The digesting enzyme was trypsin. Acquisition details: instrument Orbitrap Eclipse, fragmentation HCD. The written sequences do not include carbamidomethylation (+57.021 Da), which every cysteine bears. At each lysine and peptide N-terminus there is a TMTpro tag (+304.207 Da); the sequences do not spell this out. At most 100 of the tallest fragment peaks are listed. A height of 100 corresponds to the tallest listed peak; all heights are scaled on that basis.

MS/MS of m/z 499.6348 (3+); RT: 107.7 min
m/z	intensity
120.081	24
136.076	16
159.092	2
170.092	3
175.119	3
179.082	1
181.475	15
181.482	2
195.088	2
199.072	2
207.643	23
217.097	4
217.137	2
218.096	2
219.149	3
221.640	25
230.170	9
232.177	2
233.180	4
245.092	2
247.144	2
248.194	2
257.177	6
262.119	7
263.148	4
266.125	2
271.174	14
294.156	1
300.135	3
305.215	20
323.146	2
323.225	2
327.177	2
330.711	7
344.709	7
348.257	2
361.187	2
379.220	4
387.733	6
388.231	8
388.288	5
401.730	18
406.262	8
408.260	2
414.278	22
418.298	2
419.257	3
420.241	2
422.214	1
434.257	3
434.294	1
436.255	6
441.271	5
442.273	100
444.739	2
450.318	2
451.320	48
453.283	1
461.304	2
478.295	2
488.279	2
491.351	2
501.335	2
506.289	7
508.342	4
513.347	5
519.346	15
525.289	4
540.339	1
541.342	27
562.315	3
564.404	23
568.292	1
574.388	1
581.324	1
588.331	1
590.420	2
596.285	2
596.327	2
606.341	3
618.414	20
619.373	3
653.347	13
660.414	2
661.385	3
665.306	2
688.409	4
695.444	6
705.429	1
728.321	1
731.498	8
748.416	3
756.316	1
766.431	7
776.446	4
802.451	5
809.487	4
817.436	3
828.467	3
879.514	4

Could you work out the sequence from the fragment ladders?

The neutral mass of the precursor (m/z 499.6348, 3+) is 1495.883 Da.

y series from the C-terminal end, starting value H2O + H+ (19.018):
y1 451.320: +432.302 = K(+304.21)
y2 564.404: +113.084 = L/I
y3 695.444: +131.040 = M
y4 809.487: +114.043 = N
Between the last y ion and the whole peptide (MH+): 687.40 = a gap (residues unknown)

b series, reading in from the N-terminus, initial value a proton (1.007):
b1 442.273: +441.266 = H with the terminal +304.21
b2 541.342: +99.069 = V
b3 688.409: +147.067 = F
b4 802.451: +114.042 = N
MH+ - H2O - last b ion: 676.43 = a gap (residues unknown)

Match = HVFNMLK, mass (calc.) = 1495.883 Da. The mass differences alone cannot distinguish L from I.

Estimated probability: 99%
Annotation:
ion	m/z
b1	442.273
y1	451.320
b2	541.342
b1 2+	221.640
immonium F	120.081
y2	564.404
a1	414.278
tag ion	305.215
b4 2+	401.730
b2 2+	271.174
int. FN	262.119
b3 2+	344.709
y3	695.444
a2	513.347
b4	802.451
b3	688.409
y4	809.487
int. VF-CO	219.149
int. VF	247.144
int. VFN	361.187
a3	660.414
y1-NH3	434.294